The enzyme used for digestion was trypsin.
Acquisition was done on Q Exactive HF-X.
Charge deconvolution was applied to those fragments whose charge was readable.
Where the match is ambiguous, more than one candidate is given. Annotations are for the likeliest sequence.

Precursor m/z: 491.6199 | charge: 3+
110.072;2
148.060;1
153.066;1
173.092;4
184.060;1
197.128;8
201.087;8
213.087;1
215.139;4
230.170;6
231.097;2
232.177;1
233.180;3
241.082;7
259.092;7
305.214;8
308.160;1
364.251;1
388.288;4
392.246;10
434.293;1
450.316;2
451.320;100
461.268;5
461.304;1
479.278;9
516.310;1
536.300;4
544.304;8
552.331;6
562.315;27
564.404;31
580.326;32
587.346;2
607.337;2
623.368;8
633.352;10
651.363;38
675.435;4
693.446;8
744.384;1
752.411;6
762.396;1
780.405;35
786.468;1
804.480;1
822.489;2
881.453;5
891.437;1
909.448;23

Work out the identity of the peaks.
{"451.320": "y1", "564.404": "y2", "693.446": "y3", "822.489": "y4", "392.246": "b1", "479.278": "b2", "580.326": "b3", "651.363": "b4", "780.405": "b5", "909.448": "b6", "434.293": "y1-NH3", "675.435": "y3-H2O", "804.480": "y4-H2O", "461.268": "b2-H2O", "562.315": "b3-H2O", "633.352": "b4-H2O", "762.396": "b5-H2O", "891.437": "b6-H2O", "364.251": "a1", "552.331": "a3", "623.368": "a4", "752.411": "a5", "881.453": "a6", "173.092": "internal TA", "201.087": "internal AE", "231.097": "internal EE-CO", "241.082": "internal EE-H2O", "259.092": "internal EE", "305.214": "tag ion"}

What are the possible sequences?
  [TMTpro]-SSTAEEIK[TMTpro] (99%)

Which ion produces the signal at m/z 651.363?
At m/z 651.363 the ion is b4, which denotes the first 4 residues (SSTA), charge 1+.

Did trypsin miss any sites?
No, none.